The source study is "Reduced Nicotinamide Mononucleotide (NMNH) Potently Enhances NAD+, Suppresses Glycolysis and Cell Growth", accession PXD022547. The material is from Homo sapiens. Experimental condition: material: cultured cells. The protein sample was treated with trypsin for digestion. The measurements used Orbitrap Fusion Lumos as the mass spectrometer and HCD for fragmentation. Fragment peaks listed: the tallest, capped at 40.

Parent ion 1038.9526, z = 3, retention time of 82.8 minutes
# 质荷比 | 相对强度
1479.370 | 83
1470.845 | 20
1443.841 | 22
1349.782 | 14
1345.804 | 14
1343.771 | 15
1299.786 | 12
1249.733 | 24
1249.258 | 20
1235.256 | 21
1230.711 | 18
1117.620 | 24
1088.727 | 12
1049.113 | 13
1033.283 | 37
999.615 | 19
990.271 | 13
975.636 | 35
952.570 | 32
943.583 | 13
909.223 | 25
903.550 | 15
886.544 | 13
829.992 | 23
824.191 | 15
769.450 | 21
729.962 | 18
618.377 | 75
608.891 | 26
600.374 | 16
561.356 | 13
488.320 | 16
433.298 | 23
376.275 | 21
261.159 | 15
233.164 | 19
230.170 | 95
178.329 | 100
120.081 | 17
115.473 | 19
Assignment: FLEQQNK(+229.16)ILLAELEQLK(+229.16)GQGK(+229.16), 0.99
Mods: a TMT 6/10/11-plex tag on K7, a TMT 6/10/11-plex tag on K17 and a TMT 6/10/11-plex tag on K21
Formula: C133[13C]12H243N32[15N]3O39
Monoisotopic mass: 3113.8421 Da
Precursor error: -2.0 ppm
Matched intensity: 60%
Cleavages seen: 16 of 20
Protein: Vimentin (VIM, P08670)
Location: 123-143
Taxon: Homo sapiens
Precursor neutral mass: 3113.836 Da
Residues the ladder does not order: F1-L2, N6-K7, A11-E12
Interpreted peaks: 120.081 (imm(F)), 230.170 (whole tag), 233.164 (a2), 261.159 (b2), 376.275 (y1), 433.298 (y2), 488.320 (y5++), 561.356 (y3), 600.374 (y7-NH3++), 608.891 (y7++), 618.377 (y4), 729.962 (y9++), 829.992 (y11++), 886.544 (y12++), 909.223 (y18+++), 975.636 (y5), 999.615 (y14++), 1033.283 (precursor-NH3+++), 1088.727 (y6), 1117.620 (b7), 1230.711 (b8), 1235.256 (y16++), 1249.258 (b17++), 1343.771 (b9), 1345.804 (y8)